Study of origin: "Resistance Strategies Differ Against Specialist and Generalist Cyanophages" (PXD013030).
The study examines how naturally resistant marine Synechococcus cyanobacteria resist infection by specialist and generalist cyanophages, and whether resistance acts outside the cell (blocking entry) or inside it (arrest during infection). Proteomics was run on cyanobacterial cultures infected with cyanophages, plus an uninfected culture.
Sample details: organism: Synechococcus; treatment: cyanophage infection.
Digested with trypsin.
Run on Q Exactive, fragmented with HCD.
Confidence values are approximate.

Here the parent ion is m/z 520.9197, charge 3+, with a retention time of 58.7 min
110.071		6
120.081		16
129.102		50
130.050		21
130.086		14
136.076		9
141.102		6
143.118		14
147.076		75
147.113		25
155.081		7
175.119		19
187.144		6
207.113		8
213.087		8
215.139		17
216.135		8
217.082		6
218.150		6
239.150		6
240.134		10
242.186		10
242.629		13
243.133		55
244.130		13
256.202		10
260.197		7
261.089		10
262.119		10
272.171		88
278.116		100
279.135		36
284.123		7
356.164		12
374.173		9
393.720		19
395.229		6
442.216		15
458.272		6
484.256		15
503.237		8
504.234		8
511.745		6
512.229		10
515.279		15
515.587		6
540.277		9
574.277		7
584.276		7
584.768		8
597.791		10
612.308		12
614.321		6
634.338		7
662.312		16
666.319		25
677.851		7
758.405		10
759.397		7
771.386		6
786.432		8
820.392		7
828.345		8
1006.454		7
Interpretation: VVH[Carbamidomethyl]SDAPGEGAPDPR
Chance of being right: 40%
Alternatives: [Carbamidomethyl]-VVHSDAPGEGAPDPR, 15%; VVHSD[Carbamidomethyl]APGEGAPDPR, 10%
Positional isomers that this scan does not fully resolve.
Measured neutral mass: 1559.737 Da
Explained peaks, taking the likeliest candidate: 110.071 is immonium H; 175.119 is y1; 242.629 is y4 2+; 272.171 is y2; 284.123 is internal DAP; 584.768 is y12 2+; 612.308 is y6; 666.319 is b6; 820.392 is b8; 1006.454 is b10